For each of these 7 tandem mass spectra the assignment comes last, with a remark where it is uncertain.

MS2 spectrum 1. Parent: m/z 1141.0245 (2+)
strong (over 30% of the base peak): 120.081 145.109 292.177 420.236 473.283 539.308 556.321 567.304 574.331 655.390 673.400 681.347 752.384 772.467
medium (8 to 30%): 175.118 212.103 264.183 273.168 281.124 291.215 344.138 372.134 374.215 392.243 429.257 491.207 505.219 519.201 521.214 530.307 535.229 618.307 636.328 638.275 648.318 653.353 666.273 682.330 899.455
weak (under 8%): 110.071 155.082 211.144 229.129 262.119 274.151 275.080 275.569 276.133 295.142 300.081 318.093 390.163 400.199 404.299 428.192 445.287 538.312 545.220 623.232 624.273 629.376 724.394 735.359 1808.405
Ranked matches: no confident match

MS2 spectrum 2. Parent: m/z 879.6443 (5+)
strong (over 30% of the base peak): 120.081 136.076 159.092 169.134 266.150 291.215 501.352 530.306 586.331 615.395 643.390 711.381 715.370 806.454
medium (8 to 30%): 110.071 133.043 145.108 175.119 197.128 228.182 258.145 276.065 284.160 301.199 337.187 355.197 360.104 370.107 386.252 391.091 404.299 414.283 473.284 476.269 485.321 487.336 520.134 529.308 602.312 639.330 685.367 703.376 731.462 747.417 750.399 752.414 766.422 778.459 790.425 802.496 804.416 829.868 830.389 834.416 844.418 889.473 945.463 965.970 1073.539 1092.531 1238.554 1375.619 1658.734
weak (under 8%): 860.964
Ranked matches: unknown

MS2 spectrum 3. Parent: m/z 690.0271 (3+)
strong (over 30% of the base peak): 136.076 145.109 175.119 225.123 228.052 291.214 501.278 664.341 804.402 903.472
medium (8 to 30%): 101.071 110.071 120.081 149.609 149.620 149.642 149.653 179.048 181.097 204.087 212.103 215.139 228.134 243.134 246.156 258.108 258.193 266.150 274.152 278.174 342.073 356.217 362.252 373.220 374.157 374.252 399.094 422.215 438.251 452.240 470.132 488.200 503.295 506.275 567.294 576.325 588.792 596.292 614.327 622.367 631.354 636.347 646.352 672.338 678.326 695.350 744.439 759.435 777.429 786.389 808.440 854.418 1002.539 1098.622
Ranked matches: no peptide assigned

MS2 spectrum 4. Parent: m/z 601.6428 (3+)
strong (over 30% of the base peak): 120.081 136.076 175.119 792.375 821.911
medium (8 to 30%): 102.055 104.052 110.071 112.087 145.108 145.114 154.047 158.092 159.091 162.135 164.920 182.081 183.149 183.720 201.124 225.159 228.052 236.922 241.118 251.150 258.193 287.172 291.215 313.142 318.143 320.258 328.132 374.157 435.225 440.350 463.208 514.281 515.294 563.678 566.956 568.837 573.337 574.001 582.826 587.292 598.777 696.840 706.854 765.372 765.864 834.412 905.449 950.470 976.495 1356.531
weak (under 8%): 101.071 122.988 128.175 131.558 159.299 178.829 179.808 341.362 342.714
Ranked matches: no reliable match

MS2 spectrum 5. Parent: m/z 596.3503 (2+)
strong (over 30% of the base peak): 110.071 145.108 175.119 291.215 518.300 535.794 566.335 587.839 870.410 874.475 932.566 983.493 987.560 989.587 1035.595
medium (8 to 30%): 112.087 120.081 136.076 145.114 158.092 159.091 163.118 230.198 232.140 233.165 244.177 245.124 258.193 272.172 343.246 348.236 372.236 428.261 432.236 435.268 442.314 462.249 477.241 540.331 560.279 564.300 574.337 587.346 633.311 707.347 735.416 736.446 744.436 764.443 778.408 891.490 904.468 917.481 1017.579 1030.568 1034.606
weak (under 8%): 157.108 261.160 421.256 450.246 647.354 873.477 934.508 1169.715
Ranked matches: no reliable match

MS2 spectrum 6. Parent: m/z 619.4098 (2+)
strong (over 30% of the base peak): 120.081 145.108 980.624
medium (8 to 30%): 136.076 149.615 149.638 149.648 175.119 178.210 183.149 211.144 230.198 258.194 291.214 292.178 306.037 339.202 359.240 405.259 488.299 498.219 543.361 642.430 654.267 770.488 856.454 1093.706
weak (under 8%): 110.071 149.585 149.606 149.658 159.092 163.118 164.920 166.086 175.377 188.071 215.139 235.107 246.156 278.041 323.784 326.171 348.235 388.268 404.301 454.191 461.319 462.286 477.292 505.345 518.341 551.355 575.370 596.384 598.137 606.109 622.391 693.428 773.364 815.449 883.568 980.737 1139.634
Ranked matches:
- (itraq4)-LPLQVLAALR	strong, 95%
Theoretical neutral mass: 1236.8040 Da
Precursor mass error: +0.9 ppm
Cleavages seen: 7 of 9
Organism: Mus musculus
Peak annotations: 175.119 -> y(1) | 359.240 -> y(3) | 543.361 -> y(5) | 642.430 -> y(6) | 770.488 -> y(7) | 883.568 -> y(8) | 980.624 -> y(9) | 258.194 -> b(1) | 596.384 -> b(4) | 230.198 -> a(1) | 339.202 -> internal PLQ | 551.355 -> internal PLQVL | 622.391 -> internal PLQVLA | 145.108 -> tag ion

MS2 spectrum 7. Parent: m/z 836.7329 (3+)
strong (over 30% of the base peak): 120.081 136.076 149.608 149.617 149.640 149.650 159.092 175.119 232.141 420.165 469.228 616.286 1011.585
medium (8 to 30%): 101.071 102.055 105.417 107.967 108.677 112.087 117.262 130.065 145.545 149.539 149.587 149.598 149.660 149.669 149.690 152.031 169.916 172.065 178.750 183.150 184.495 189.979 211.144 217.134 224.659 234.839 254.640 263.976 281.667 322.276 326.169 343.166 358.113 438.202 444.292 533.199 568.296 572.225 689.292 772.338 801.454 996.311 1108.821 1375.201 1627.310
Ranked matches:
- (itraq4)-DC(cam)PVSSYNEWDPLEEVIVGR	strong, 90%
Theoretical neutral mass: 2507.1760 Da
Precursor mass error: +0.3 ppm
Cleavages seen: 7 of 19
Organism: Mus musculus
Peak annotations: 175.119 -> y(1) | 232.141 -> y(2) | 444.292 -> y(4) | 801.454 -> y(7) | 1011.585 -> y(9) | 420.165 -> b(2) | 616.286 -> b(4) | 772.338 -> b(6)-H2O | 326.169 -> internal DPL | 469.228 -> internal PLEE | 568.296 -> internal PLEEV | 102.055 -> imm. E | 112.087 -> imm. R-NH3 | 136.076 -> imm. Y | 159.092 -> imm. W

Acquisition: Sample source (organism): Mus musculus. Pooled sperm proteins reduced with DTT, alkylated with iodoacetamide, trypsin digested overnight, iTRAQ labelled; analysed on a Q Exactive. Sample details: material: sperm; itraq mix: Cmtm4 knockout and wild type. Proteins were subjected to digestion with trypsin. Recorded on Q Exactive.